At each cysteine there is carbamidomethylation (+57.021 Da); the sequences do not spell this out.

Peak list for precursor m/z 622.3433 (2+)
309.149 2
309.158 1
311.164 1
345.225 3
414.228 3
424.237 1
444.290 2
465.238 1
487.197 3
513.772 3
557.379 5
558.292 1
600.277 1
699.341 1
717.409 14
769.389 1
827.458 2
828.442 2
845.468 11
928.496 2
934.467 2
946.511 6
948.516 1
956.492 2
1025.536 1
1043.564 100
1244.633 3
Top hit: SIPTQCLVGLR (confidence 0.99)
Modifications: only the fixed ones
Calculated monoisotopic mass: 1242.6754 Da
Error: -2.7 ppm
Intensity explained: 87%
Cleavages seen: 8 of 10
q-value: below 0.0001
Protein match: Acetylornithine aminotransferase 2 (argD2, Q9A652)
Protein's organism: Caulobacter vibrioides
Stretches of unproven order: S1-I2, L10-R11
Ions assigned: y9 at 1043.564; y6 at 717.409; y7 at 845.468; y8 at 946.511; y5 at 557.379; y9-NH3++ at 513.772; y3 at 345.225; int. PTQC at 487.197; y4 at 444.290; y7-NH3 at 828.442; b9 at 956.492; y8-H2O at 928.496

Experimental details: Taxon: Caulobacter vibrioides NA1000. Protein digestion was performed with trypsin. The instrument used was timsTOF Pro.